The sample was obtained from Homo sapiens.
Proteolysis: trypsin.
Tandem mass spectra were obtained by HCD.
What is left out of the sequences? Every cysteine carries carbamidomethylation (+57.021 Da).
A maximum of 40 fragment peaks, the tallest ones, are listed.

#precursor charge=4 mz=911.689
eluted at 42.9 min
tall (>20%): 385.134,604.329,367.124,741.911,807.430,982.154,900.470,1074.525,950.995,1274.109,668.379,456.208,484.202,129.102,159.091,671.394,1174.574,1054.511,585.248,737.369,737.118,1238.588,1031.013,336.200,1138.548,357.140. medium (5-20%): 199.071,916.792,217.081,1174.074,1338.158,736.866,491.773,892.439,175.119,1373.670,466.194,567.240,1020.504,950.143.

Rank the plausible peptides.
[Gln->pyro-Glu]-QGSEVTDPTAKAEAQSCTWMFKPQPVDRPVGSR
Est. probability: 99%

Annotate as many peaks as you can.
b4: 385.134
y11 2+: 604.329
b4-H2O: 367.124
y13 2+: 741.911
y14 2+: 807.430
y26 3+: 982.154
y15 2+: 900.470
y18 2+: 1074.525
y16 2+: 950.995
y22 2+: 1274.109
y12 2+: 668.379
a5: 456.208
b5: 484.202
W immonium: 159.091
y6: 671.394
y20 2+ M+1: 1174.574
b6: 585.248
y21 2+: 1238.588
y17 2+: 1031.013
y6 2+: 336.200
y19 2+: 1138.548
a4: 357.140
internal-SE-H2O: 199.071
internal-SE: 217.081
y20 2+: 1174.074
y23 2+: 1338.158
y9 2+: 491.773
y23 3+: 892.439
y1: 175.119
y24 2+: 1373.670
b5-H2O: 466.194
b6-H2O: 567.240
y27 3+: 1020.504